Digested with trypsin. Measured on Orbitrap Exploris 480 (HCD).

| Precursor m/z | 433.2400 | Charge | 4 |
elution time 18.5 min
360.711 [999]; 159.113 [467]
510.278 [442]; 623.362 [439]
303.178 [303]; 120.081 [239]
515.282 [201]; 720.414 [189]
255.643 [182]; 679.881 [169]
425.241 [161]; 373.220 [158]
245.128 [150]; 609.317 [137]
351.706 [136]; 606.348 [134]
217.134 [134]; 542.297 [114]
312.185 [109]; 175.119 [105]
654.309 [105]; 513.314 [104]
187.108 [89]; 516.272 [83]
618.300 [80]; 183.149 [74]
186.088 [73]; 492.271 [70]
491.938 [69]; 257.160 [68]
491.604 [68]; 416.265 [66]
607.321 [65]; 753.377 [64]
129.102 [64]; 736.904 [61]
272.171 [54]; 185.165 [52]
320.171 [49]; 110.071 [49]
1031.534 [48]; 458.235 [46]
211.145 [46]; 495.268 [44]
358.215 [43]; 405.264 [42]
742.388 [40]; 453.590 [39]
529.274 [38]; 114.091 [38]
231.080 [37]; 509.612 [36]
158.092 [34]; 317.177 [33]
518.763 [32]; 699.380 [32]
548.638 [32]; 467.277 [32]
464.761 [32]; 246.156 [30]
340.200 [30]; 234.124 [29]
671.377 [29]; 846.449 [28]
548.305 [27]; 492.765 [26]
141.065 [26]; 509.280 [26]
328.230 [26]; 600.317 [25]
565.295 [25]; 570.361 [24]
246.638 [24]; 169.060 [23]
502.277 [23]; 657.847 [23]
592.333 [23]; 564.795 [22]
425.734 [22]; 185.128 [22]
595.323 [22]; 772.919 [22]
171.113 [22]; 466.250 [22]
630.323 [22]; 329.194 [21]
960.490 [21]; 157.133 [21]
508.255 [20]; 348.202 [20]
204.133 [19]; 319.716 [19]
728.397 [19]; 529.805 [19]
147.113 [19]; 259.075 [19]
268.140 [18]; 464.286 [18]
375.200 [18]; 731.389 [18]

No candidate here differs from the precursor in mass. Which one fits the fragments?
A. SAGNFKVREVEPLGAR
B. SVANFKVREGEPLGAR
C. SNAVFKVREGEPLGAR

B; SVANFKVREGEPLGAR. The b and y ions that match come to 10 for A, 19 for B and 15 for C.

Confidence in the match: confident, 99%
Identified fragments:
120.081 imm(F)
158.092 y1-NH3
159.113 a2
175.119 y1
187.108 b2
246.156 y2
257.160 y5^2+
303.178 y3
416.265 y4
453.590 y12^3+
491.604 y13^3+
491.938 y13^3+ isotope
492.271 y13^3+ 2nd isotope
492.765 y9^2+
513.314 y5
515.282 y14^3+
542.297 y10^2+
548.305 y15^3+
548.638 y15^3+ isotope
600.317 b11-H2O^2+
606.348 y11^2+
609.317 b11^2+
630.323 b6-NH3
657.847 b12^2+
679.881 y12^2+
699.380 y7
736.904 y13^2+